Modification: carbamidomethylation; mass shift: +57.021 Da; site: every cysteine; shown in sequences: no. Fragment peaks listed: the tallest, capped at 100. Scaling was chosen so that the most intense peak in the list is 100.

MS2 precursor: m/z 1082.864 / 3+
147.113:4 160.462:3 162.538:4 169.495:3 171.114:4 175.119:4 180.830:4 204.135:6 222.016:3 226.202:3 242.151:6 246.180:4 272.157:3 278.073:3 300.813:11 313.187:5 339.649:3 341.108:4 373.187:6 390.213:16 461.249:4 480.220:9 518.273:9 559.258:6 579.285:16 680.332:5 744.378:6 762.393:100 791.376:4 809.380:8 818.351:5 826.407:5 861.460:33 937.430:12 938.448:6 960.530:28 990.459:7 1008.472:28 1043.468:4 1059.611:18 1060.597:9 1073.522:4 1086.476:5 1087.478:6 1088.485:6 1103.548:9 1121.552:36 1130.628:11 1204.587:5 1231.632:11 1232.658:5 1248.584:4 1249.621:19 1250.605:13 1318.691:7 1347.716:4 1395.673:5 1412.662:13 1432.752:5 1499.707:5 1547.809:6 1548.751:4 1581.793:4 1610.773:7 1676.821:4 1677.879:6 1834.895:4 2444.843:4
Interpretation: EAAHAVTEQAIQYGTEDNSTAVVVPFGAWGK (prob. 99%)
Mods: none
Monoisotopic mass: 3245.5629 Da
Cleavages seen: 23 of 30
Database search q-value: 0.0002
Organism: Rattus norvegicus
Residues the ladder does not order: E1-A5, G14-T15, S19-T20, P25-F26
Fragment matches:
147.113 y1
204.135 y2
390.213 y3
461.249 y4
518.273 y5
762.393 y7
861.460 y8
960.530 y9
1059.611 y10
1130.628 y11
1318.691 y13
1432.752 y14
1547.809 y15
1676.821 y16
1834.895 y18
480.220 b5
579.285 b6
680.332 b7
809.380 b8
937.430 b9
1008.472 b10
1121.552 b11
1249.621 b12
1412.662 b13
373.187 y3-NH3
791.376 b8-H2O
990.459 b10-H2O
1103.548 b11-H2O
1395.673 b13-NH3
171.114 int AV
242.151 int IQ
272.157 int AVT
313.187 int QAI

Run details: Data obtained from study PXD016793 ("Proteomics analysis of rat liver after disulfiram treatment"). In terms of species, the sample is from Rattus norvegicus. Recorded for this sample: strain: Sprague-Dawley; material: liver; treatment: none (standard diet alone); dose: 0 mg/kg body weight; medium: standard diet; time: 12 weeks. Digestion: trypsin. Instrument: Q Exactive (fragmentation by HCD).